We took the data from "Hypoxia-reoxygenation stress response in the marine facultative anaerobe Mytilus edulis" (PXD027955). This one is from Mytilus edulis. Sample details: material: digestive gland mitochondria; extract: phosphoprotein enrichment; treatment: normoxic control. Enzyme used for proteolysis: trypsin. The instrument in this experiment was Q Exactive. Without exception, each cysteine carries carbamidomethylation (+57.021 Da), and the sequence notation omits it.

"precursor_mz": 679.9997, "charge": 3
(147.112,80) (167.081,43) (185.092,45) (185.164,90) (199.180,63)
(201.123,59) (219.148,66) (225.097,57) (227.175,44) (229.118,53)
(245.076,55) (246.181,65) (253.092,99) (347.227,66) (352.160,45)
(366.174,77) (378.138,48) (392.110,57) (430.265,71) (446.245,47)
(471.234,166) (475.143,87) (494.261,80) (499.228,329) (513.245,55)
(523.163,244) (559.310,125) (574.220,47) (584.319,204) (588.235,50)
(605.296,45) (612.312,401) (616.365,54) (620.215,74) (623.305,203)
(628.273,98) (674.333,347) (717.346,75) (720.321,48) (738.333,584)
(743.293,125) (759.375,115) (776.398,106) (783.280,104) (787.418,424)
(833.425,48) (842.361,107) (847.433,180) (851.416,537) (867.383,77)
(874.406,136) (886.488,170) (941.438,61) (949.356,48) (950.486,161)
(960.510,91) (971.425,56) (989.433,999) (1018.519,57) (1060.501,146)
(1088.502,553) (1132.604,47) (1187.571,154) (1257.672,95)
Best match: FVDHIFDDVVIDEM(+15.99)TVK
Confidence: almost certain
Molecular formula: C92H140N20O30S; Theoretical neutral mass: 2036.9765 Da; Intensity explained: 75%; Backbone bonds with an ion: 13 of 16; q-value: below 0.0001; Neutral mass: 2036.977 Da; Order not fixed by the main ion series: F1-H4
Matched peaks:
147.112,y1
246.181,y2
347.227,y3
494.261,y4
623.305,y5
738.333,y6
851.416,y7
950.486,y8
499.228,b4
612.312,b5
759.375,b6
874.406,b7
989.433,b8
1088.502,b9
1187.571,b10
430.265,y4-CH4SO
559.310,y5-CH4SO
605.296,y5-H2O
674.333,y6-CH4SO
720.321,y6-H2O
787.418,y7-CH4SO
886.488,y8-CH4SO
971.425,b8-H2O
219.148,a2
471.234,a4
584.319,a5
1060.501,a9
201.123,internal-TV
225.097,internal-DH-CO
229.118,internal-ID
245.076,internal-DE
253.092,internal-DH
352.160,internal-VDH
366.174,internal-DHI
392.110,internal-DEM(+15.99)
513.245,internal-DHIF